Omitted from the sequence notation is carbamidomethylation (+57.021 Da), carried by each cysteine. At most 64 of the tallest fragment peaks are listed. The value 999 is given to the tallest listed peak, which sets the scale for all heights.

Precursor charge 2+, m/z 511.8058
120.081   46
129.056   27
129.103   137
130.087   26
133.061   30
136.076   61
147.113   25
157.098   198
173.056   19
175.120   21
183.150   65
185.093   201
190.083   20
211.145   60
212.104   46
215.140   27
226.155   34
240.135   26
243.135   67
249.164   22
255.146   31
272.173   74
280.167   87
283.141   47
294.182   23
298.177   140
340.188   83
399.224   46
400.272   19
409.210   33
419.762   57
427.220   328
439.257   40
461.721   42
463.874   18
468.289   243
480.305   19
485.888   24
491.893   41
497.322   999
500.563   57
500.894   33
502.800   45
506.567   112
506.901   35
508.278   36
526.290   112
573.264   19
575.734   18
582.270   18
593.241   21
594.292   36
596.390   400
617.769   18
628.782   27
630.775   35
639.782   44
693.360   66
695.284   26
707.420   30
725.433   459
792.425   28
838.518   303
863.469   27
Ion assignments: y4+ 497.32; y6+ 725.43; y5+ 596.39; b4+ 427.22; y7+ 838.52; y8++ 468.29; b2+ 185.09; a2+ 157.10; b3+ 298.18; b5+ 526.29; b3-H2O+ 280.17; int PLE 340.19; y2+ 272.17; int LE 243.14; int PL-CO 183.15; int PL 211.15; y7++ 419.76; a4+ 399.22; precursor-H2O++ 502.80; int PLEV 439.26; b5-H2O+ 508.28; int PK 226.16; b4-H2O+ 409.21; y2-NH3+ 255.15; y6-H2O+ 707.42; int LE-CO 215.14; y4++ 249.16; y1+ 175.12; y3+ 400.27
Putative IDs: {"SPLEVPKPR": "confident"}
Monoisotopic mass: 1021.5920 Da
Bonds covered: 8 of 8
Order not fixed by the main ion series: none

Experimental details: The sample originates from Homo sapiens. Fragmented using HCD.